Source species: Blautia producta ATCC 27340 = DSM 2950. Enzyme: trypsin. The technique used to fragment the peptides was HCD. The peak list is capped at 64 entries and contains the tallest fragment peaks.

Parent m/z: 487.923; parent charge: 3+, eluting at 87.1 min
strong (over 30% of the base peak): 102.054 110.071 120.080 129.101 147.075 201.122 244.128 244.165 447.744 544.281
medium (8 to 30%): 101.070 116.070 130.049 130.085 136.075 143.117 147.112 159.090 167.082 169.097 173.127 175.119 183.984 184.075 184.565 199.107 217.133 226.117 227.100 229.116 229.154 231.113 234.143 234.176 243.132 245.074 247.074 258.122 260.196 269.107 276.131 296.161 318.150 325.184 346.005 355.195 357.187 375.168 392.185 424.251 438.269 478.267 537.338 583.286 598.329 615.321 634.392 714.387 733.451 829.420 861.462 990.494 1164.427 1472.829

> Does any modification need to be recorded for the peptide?
Nope.

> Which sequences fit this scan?
- QFVPEFVHMLSK	confident, 99%

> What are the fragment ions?
a_1 101.070
Imm-E 102.054
Imm-H 110.071
Imm-F 120.080
y_1-H2O 129.101
y_1-NH3 130.085
y_1 147.112
y_2 234.143
b_2-H2O 258.122
b_2 276.131
b_3-H2O 357.187
y_4 478.267
y_9(2+) 544.281
b_5-H2O 583.286
y_5 615.321
y_6 714.387
b_7-H2O 829.420
y_7 861.462
y_8 990.494

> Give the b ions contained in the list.
b2.

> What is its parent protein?
Helix-turn-helix transcriptional regulator (GXM18_08120, A0ABX6J5Y6), residues 91 to 102.